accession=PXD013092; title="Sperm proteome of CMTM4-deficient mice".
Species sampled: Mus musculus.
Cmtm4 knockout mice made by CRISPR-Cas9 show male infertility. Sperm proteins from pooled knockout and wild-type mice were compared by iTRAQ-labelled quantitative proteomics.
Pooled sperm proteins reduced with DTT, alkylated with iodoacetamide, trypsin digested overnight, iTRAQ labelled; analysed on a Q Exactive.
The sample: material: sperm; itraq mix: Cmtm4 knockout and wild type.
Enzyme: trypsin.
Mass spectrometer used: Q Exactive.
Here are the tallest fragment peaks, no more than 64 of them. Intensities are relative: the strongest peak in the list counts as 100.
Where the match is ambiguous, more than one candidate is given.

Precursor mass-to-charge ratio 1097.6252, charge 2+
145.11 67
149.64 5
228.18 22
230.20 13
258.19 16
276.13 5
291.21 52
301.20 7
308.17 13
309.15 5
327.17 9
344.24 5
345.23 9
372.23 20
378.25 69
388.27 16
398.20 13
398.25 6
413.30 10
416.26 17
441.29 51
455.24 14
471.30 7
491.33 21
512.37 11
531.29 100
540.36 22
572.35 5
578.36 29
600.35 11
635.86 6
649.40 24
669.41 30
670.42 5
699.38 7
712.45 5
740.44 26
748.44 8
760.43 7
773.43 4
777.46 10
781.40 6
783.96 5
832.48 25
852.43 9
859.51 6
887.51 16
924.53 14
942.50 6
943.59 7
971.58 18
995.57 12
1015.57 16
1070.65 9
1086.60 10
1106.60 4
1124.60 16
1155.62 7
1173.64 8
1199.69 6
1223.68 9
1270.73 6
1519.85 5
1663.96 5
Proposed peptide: [+144.1021]-ISADPAK[+144.1021]VEAFQASLSK[+144.1021]
How sure: 0.99
Close rivals: n/a
Modifications: an iTRAQ 4-plex tag on the N-terminus, an iTRAQ 4-plex tag on K7 and an iTRAQ 4-plex tag on K17; Calculated monoisotopic mass: 2193.2371 Da; Precursor mass error: -0.5 ppm; Bond coverage: 16 of 16; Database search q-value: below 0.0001; From protein: Phosphoglycerate kinase 2 (Pgk2, P09041); Species: Mus musculus; Precursor neutral mass: 2193.236 Da
Matched peaks:
m/z 291.21: y1
m/z 378.25: y2
m/z 491.33: y3
m/z 578.36: y4
m/z 649.40: y5
m/z 777.46: y6
m/z 924.53: y7
m/z 995.57: y8
m/z 1124.60: y9
m/z 1223.68: y10
m/z 748.44: y11(2+)
m/z 783.96: y12(2+)
m/z 1663.96: y13
m/z 832.48: y13(2+)
m/z 258.19: b1
m/z 345.23: b2
m/z 416.26: b3
m/z 531.29: b4
m/z 699.38: b6
m/z 971.58: b7
m/z 1070.65: b8
m/z 1199.69: b9
m/z 600.35: b9(2+)
m/z 1270.73: b10
m/z 635.86: b10(2+)
m/z 773.43: b12(2+)
m/z 760.43: y6-NH3
m/z 1106.60: y9-H2O
m/z 398.25: b3-H2O
m/z 230.20: a1
m/z 388.27: a3
m/z 943.59: a7
m/z 276.13: FQ internal
m/z 344.24: AK[+144.1021] internal
m/z 441.29: PAK[+144.1021] internal
m/z 540.36: PAK[+144.1021]V internal
m/z 572.35: AK[+144.1021]VE internal
m/z 669.41: PAK[+144.1021]VE internal
m/z 740.44: PAK[+144.1021]VEA internal
m/z 145.11: intact tag